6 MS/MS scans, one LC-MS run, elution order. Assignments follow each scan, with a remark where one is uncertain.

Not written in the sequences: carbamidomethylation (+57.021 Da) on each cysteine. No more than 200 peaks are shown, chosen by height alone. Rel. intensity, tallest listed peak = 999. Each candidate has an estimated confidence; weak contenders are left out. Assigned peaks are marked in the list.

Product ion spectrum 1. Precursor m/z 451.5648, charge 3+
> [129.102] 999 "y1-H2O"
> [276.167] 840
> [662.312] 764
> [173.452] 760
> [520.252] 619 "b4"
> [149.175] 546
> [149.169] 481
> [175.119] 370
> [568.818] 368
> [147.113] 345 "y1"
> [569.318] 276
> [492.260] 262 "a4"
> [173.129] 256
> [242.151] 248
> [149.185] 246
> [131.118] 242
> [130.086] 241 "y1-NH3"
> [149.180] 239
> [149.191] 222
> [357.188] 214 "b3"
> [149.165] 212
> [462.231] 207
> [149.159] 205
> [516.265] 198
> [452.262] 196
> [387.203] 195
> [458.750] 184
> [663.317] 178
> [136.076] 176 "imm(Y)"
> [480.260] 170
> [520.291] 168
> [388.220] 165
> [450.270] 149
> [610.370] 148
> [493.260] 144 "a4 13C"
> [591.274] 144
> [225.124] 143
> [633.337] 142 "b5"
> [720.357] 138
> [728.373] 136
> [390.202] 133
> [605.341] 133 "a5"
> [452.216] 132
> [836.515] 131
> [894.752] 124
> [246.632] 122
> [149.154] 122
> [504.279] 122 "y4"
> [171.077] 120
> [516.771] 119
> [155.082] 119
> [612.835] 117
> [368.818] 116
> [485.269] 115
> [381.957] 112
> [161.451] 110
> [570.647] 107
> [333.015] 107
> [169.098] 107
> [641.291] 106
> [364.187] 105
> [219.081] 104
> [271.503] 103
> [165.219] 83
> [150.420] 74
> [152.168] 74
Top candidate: AREYISEDNKK
Match probability: 90%
Also possible: -
Modifications: none
Monoisotopic mass: 1351.6732 Da
Species: Fusobacterium nucleatum
Precursor neutral mass: 1351.673 Da
Order taken from the database: A1-E3, S6-E7, D8-K10

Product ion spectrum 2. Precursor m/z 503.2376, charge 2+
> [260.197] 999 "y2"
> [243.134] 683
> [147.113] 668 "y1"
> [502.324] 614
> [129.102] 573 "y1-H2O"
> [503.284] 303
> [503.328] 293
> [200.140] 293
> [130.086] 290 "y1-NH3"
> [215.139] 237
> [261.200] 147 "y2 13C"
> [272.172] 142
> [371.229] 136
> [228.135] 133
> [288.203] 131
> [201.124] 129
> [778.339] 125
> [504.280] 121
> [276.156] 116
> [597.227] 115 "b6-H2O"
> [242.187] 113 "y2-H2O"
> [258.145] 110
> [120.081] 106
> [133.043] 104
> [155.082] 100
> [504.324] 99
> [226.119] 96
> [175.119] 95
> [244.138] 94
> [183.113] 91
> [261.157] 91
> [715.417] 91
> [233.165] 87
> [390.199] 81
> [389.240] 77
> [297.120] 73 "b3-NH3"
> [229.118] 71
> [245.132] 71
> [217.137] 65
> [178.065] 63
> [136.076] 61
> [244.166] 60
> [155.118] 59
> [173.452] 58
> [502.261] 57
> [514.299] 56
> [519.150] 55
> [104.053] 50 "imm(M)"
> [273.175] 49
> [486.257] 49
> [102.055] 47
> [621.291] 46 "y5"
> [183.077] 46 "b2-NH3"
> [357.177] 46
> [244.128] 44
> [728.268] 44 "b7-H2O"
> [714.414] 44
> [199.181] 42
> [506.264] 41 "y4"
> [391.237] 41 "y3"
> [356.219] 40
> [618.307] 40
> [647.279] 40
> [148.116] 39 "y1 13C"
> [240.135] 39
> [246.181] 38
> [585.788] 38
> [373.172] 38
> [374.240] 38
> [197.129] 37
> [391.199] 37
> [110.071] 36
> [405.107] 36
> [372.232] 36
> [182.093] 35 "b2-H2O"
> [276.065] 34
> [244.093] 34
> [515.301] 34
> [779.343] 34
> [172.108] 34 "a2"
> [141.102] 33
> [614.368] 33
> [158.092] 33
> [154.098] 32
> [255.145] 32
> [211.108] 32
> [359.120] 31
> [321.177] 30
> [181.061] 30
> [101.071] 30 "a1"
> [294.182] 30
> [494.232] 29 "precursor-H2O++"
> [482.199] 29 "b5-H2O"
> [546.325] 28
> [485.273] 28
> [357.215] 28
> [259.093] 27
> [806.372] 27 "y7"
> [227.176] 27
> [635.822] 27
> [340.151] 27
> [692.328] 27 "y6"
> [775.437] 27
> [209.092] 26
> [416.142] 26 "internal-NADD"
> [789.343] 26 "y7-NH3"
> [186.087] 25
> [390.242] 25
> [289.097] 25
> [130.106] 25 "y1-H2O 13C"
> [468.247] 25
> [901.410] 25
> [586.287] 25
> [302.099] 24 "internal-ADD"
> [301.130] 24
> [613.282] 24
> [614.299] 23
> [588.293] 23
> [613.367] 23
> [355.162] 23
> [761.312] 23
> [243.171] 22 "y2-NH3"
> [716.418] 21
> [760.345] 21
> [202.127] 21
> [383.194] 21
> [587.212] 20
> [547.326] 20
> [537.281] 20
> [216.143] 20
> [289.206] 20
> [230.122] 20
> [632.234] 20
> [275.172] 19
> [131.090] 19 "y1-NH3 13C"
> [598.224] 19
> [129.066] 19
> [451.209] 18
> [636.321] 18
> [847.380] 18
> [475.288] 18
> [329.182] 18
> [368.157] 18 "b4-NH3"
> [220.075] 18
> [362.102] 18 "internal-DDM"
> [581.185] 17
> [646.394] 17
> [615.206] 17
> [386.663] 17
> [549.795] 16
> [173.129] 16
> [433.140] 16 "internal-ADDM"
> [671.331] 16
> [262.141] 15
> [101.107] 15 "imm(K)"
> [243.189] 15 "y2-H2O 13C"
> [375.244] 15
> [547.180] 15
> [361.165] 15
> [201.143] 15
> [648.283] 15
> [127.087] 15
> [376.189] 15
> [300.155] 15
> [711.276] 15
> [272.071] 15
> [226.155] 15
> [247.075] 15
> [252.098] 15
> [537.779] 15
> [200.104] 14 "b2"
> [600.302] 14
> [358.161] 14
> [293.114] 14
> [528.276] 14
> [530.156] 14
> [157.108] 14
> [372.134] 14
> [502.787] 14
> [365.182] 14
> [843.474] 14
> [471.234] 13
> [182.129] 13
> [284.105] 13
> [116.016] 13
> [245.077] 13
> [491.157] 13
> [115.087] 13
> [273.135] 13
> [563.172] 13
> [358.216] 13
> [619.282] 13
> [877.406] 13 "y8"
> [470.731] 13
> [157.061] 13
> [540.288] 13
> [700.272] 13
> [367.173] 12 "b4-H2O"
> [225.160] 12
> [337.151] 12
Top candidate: QANADDMIK
Match probability: 99%
Also possible: -
Modifications: none
Monoisotopic mass: 1004.4597 Da
Species: Fusobacterium nucleatum
Precursor neutral mass: 1004.461 Da
Order taken from the database: none

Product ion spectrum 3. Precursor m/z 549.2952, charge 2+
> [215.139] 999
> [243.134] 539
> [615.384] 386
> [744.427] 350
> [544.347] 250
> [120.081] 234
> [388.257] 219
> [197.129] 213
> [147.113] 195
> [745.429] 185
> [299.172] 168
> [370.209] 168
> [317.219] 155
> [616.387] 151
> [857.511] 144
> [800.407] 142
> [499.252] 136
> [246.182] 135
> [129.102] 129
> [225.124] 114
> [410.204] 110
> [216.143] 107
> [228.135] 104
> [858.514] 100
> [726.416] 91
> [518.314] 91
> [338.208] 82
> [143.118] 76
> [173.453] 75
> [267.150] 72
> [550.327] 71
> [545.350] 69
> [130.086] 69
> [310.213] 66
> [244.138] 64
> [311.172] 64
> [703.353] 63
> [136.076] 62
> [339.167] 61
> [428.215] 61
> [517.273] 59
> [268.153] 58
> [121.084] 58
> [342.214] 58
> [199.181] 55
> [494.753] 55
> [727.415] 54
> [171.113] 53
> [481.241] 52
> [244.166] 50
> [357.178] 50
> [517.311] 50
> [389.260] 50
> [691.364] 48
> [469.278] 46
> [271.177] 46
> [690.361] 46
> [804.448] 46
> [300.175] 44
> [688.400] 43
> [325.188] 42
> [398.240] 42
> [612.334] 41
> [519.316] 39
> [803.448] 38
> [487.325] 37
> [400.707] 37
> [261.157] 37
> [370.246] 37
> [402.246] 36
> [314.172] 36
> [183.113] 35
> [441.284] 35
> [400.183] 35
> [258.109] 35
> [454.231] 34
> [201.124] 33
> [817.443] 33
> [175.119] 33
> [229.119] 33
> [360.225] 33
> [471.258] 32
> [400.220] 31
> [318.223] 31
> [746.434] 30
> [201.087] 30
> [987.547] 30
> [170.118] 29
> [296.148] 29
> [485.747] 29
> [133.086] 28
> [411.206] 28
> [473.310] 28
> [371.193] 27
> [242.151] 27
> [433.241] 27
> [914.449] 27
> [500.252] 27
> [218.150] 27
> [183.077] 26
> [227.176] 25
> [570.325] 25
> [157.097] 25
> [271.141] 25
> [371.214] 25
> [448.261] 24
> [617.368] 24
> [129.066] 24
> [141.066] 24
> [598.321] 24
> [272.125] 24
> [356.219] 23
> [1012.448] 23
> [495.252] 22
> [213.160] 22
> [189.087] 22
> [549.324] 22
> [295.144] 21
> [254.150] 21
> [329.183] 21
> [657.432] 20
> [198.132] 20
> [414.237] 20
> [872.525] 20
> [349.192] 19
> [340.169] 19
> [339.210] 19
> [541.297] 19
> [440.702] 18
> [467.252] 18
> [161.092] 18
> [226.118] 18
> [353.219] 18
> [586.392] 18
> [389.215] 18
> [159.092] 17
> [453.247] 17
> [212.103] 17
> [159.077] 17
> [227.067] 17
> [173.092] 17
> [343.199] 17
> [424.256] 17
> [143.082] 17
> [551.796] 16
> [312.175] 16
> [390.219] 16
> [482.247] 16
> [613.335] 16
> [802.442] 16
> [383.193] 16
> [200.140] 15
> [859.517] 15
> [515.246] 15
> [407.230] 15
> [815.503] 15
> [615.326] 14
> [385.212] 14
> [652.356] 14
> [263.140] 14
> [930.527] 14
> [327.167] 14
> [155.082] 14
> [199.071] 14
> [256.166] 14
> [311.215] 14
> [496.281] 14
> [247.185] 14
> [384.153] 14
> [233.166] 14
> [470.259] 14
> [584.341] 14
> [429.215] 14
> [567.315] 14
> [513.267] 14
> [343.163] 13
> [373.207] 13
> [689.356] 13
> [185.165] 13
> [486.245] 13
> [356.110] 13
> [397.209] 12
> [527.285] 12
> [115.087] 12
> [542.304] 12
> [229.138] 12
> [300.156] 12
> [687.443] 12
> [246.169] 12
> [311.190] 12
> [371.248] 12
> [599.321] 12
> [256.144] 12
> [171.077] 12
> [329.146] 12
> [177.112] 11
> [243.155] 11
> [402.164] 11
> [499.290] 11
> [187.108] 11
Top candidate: no peptide assigned
Precursor neutral mass: 1096.576 Da

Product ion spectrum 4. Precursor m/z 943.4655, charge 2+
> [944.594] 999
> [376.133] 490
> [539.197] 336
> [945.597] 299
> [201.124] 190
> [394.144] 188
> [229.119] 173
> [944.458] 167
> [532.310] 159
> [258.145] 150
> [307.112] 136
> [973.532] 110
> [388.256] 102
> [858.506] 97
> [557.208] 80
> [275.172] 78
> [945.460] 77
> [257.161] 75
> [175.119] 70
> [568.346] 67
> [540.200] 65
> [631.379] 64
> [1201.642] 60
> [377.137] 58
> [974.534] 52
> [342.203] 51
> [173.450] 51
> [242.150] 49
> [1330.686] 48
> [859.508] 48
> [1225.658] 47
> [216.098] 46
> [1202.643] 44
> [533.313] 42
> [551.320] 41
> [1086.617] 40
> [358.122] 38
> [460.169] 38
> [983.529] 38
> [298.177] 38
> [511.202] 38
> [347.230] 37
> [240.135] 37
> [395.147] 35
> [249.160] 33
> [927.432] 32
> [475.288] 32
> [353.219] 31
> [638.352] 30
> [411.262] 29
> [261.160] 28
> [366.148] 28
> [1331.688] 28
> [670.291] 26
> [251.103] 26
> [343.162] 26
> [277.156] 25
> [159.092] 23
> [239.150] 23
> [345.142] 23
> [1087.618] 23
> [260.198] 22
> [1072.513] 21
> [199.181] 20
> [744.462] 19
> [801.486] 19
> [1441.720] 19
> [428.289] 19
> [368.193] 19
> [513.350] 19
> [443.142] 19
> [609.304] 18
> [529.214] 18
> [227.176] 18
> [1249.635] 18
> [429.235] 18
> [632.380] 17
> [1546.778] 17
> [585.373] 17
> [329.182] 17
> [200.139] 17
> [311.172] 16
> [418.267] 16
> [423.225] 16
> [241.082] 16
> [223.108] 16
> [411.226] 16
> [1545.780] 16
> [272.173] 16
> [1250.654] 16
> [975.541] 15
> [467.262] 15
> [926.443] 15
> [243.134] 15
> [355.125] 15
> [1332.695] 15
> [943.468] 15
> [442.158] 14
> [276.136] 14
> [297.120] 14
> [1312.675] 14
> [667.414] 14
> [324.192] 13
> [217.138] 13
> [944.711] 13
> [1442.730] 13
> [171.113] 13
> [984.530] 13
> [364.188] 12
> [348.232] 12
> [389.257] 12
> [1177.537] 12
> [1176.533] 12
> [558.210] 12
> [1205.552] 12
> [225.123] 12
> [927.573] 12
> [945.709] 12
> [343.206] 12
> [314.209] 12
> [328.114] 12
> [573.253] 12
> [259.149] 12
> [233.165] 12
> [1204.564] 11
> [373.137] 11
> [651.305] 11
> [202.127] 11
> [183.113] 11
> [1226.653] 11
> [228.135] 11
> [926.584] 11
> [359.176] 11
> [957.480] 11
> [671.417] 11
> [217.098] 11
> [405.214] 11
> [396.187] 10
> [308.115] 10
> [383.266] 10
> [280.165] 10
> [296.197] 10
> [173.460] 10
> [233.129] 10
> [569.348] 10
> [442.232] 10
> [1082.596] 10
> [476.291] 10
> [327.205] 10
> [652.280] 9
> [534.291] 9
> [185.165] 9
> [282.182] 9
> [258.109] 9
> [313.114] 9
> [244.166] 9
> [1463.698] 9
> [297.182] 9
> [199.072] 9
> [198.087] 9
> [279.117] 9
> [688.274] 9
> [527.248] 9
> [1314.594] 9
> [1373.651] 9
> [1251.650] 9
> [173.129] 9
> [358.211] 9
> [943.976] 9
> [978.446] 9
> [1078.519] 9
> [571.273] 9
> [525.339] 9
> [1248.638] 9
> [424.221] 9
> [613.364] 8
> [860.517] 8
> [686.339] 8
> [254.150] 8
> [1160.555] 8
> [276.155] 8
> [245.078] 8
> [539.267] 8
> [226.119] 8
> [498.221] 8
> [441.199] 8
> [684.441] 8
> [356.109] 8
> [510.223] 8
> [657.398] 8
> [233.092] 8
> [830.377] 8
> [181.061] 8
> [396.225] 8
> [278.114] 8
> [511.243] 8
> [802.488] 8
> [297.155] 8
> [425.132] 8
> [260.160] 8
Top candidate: unassigned
Precursor neutral mass: 1884.916 Da
Several fragments fit a peptide of similar m/z: DLLSQEDIDGGLVGGASLK [z=2] - 229.119 is b2, 260.198 is y2, 342.203 is b3, 347.230 is y3, 418.267 is y4, 429.235 is b4, 475.288 is y5, 532.310 is y6, 631.379 is y7, 686.339 is b6, 744.462 is y8, 801.486 is y9, 858.506 is y10, 973.532 is y11, 1086.617 is y12, 1201.642 is y13, 1330.686 is y14, 1545.780 is y16

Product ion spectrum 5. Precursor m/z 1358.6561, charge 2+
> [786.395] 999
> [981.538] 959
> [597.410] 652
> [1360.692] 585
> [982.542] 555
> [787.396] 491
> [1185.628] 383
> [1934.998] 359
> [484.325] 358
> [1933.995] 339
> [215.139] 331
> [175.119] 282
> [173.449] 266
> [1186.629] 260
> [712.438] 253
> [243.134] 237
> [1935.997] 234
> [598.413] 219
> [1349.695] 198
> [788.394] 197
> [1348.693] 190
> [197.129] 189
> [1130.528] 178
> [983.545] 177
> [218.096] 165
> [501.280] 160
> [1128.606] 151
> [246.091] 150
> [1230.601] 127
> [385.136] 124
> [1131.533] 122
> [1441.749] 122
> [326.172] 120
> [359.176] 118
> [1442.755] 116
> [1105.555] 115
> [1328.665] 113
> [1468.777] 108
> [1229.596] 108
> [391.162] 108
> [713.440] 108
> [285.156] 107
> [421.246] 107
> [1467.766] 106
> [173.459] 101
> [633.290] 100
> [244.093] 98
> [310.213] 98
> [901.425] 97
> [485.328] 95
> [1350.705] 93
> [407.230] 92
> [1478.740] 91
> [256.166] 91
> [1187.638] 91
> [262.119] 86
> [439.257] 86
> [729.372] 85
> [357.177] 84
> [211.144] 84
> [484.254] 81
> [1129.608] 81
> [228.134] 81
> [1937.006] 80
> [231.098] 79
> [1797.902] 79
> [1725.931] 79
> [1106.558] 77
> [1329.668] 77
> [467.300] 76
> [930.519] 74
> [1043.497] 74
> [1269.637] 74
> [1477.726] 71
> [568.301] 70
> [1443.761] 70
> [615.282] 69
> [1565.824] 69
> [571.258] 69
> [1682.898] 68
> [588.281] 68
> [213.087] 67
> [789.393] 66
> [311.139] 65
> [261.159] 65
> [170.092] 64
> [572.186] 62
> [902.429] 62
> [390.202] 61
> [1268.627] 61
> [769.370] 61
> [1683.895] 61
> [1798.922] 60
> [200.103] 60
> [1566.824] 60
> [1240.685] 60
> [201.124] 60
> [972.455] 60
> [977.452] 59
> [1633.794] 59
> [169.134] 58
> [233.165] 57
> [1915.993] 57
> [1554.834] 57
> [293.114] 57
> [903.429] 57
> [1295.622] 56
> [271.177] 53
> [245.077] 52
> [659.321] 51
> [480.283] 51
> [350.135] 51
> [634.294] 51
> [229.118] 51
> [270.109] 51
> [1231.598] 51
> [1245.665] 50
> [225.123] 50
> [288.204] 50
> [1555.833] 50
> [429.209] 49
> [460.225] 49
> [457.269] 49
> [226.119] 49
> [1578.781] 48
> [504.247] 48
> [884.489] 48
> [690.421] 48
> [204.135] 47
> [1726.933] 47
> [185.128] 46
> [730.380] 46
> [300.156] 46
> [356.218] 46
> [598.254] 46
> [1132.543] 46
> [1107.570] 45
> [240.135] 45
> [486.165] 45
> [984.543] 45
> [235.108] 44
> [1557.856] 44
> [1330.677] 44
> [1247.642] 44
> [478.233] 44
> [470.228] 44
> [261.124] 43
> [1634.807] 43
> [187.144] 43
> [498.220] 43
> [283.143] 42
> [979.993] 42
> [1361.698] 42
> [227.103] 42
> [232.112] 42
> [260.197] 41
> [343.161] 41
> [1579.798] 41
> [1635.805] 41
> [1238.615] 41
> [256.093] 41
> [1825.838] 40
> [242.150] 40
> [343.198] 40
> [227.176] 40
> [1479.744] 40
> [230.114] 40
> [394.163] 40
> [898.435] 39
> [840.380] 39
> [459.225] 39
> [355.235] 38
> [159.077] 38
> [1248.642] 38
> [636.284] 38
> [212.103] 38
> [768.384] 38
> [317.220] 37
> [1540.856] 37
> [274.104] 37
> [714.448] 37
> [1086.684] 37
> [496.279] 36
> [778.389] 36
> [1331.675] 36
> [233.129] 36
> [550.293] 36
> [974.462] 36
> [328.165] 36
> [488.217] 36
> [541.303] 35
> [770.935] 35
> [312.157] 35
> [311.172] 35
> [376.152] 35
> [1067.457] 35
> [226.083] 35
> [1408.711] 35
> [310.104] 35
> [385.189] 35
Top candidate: unassigned
Precursor neutral mass: 2715.298 Da

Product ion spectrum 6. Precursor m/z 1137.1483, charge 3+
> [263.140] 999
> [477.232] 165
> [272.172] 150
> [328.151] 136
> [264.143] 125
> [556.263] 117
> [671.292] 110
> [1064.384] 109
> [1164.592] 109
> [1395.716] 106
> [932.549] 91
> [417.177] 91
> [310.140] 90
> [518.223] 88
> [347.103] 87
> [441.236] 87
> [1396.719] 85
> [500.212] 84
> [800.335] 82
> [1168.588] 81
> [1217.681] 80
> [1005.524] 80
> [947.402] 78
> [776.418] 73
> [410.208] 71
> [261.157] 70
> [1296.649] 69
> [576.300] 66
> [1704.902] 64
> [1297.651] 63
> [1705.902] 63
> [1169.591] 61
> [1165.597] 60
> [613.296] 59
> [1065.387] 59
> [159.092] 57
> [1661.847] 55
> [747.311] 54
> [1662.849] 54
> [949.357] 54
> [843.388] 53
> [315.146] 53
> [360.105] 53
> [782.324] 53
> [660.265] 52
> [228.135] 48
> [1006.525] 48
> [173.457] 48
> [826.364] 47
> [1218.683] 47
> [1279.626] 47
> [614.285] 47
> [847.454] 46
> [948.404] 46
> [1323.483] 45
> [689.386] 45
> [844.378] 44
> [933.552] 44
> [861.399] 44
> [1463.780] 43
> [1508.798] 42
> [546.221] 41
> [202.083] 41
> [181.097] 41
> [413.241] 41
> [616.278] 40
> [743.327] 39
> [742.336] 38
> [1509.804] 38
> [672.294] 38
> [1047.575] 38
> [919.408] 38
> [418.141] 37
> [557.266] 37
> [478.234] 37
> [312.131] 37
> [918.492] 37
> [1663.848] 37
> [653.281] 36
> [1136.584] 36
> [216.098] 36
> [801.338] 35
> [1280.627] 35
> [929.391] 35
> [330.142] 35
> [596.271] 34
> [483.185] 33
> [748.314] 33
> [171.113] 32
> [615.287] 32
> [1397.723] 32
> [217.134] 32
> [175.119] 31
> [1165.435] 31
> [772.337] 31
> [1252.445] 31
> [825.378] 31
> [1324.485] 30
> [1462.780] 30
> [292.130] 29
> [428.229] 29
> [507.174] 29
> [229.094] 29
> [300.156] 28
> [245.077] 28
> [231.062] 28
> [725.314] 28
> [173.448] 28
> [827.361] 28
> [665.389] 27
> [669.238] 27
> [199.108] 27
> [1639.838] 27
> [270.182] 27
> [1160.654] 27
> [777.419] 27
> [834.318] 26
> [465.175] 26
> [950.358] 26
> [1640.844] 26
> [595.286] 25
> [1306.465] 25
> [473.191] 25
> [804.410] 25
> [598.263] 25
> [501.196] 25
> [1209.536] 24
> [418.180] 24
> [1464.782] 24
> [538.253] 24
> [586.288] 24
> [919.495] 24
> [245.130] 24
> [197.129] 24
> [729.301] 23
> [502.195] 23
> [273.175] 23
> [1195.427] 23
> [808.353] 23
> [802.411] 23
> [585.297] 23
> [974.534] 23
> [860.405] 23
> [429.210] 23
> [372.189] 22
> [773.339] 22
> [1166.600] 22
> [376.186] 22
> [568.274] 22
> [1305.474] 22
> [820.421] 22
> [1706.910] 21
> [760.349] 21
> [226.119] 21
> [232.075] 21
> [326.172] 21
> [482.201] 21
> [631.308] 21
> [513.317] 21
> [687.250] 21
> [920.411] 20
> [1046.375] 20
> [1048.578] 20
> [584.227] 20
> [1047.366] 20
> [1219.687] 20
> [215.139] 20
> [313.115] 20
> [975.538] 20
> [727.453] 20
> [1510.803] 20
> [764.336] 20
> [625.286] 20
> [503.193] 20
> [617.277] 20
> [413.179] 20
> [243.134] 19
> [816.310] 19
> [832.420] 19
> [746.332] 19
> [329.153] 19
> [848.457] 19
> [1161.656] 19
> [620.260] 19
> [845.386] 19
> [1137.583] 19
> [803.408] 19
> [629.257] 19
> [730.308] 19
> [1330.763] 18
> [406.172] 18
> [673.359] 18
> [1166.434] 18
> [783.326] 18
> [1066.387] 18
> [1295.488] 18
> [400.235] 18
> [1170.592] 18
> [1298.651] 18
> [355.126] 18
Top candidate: not identified
Precursor neutral mass: 3408.423 Da

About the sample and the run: Material from Fusobacterium nucleatum subsp. nucleatum ATCC 23726 was analysed. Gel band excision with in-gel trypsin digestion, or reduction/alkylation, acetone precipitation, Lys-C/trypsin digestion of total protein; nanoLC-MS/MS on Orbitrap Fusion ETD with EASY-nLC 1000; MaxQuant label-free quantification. Conditions of this sample: strain: ATCC 23726; material: cells; genome: NZ_CP028109.1. Protease for the digest: trypsin. The spectra come from Orbitrap Fusion, and fragmentation was by HCD.